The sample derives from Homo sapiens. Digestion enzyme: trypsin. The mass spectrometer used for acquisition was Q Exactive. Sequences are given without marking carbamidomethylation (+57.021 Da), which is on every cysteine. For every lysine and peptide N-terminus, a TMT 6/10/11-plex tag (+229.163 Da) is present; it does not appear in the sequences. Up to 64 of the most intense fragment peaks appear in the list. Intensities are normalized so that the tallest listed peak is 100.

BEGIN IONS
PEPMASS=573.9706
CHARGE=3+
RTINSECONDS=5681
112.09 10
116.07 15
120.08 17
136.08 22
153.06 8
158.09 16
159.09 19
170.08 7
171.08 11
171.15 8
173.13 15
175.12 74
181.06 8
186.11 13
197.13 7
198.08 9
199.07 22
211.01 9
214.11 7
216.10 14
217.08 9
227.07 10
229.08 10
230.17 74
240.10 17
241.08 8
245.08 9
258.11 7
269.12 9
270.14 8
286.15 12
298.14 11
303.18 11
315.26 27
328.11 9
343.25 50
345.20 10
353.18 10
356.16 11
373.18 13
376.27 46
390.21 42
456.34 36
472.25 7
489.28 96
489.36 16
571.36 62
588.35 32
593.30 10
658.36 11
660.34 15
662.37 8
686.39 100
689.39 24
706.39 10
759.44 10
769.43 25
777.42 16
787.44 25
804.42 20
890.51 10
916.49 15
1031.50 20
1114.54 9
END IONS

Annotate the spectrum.
m/z 112.09: Imm-R-NH3
m/z 158.09: y1-NH3
m/z 175.12: y1
m/z 199.07: internal DT-H2O
m/z 216.10: internal SQ
m/z 217.08: internal DT
m/z 227.07: internal ED-H2O
m/z 230.17: whole tag
m/z 245.08: internal ED
m/z 286.15: y2-NH3
m/z 303.18: y2
m/z 315.26: a1
m/z 343.25: b1
m/z 345.20: y6++
m/z 373.18: y3-NH3
m/z 390.21: y3
m/z 456.34: b2
m/z 472.25: y4-NH3
m/z 489.28: y4
m/z 571.36: b3
m/z 588.35: y5
m/z 686.39: b4
m/z 689.39: y6
m/z 759.44: a5
m/z 769.43: b5-H2O
m/z 787.44: b5
m/z 804.42: y7
m/z 1031.50: b7
m/z 1114.54: b8-H2O

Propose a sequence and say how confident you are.
ILDDTEDTVVSQR 99%

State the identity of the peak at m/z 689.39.
m/z 689.39 = y6; the last 6 residues (TVVSQR), charge 1+.

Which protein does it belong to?
RNA-binding protein 34 (RBM34, P42696), residues 157 to 169.

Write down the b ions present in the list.
b1, b2, b3, b4, b5 and b7.

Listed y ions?
y1, y2, y3, y4, y5, y6 and y7.